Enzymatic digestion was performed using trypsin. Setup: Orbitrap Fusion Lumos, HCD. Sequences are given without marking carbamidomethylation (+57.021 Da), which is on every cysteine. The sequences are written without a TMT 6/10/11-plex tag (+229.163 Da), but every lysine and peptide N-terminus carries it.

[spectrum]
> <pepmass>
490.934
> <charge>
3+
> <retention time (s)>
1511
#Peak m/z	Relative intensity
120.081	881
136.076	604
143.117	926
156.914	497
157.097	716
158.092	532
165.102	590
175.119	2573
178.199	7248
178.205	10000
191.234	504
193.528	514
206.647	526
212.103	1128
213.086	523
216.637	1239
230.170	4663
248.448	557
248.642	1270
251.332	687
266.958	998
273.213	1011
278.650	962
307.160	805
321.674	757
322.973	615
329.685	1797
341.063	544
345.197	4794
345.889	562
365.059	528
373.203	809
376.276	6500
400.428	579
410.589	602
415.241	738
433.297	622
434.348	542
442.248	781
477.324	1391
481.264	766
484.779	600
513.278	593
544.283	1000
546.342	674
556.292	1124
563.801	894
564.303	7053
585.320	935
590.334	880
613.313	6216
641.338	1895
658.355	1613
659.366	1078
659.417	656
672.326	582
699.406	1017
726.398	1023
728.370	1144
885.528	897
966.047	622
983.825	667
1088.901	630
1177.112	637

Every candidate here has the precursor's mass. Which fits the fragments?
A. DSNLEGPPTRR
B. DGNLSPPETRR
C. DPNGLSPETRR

Candidate C, DPNGLSPETRR. Matched ions (b and y): 5 for A, 6 for B and 10 for C.

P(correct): 99%
Peak labels:
175.119 → y1
216.637 → y3(2+)
329.685 → y5(2+)
373.203 → y6(2+)
563.801 → y10(2+)
345.197 → b1
442.248 → b2
556.292 → b3
613.313 → b4
726.398 → b5
158.092 → y1-NH3
415.241 → y3-NH3
544.283 → y4-NH3
641.338 → y5-NH3
728.370 → y6-NH3
585.320 → a4
230.170 → intact tag